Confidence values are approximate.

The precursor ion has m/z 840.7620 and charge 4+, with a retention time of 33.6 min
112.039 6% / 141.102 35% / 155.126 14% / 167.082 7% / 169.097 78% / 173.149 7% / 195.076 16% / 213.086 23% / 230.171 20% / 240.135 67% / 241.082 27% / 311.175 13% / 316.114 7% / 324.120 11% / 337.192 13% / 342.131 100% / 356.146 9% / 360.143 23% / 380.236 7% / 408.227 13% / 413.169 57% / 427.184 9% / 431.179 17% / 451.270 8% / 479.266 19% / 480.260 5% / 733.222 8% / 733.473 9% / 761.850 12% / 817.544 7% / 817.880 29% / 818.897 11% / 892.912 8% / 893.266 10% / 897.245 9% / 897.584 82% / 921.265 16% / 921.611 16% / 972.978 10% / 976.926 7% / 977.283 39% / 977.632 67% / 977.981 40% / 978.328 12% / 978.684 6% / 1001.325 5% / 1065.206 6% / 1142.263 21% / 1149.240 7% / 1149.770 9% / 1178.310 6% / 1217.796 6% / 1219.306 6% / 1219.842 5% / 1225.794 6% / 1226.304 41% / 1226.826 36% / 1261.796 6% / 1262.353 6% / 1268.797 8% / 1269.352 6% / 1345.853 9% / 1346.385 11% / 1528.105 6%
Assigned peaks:
y7	1528.105
y12²⁺	1142.263
y12³⁺	761.850
y14²⁺	1226.304
y14³⁺	817.880
y17²⁺	1345.853
y17³⁺	897.584
y18³⁺	921.265
y20³⁺	977.283
b3	360.143
b4	431.179
y14-NH3²⁺	1217.796
b2-H2O	241.082
b3-H2O	342.131
b4-H2O	413.169
internal-APA	240.135
internal-APAA	311.175
internal-PAAP	337.192
internal-PAAPA	408.227
internal-PAAPAA	479.266
intact tag	230.171
Best match: (+42.01)-SETAPAAPAAPAPAEK(+229.16)TPIK(+229.16)K(+229.16)K(+229.16)AR
Assignment confidence: 90%
Formula: C140[13C]16H263N35[15N]4O41; Theoretical neutral mass: 3359.0112 Da; Error: +2.3 ppm; Matched intensity: 52%; Bond coverage: 7 of 23; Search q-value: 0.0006; Species: Rattus norvegicus

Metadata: The study's record names Homo sapiens and Rattus norvegicus. The digest was prepared with Arg-C. Spectra were recorded on Orbitrap Fusion Lumos using HCD fragmentation.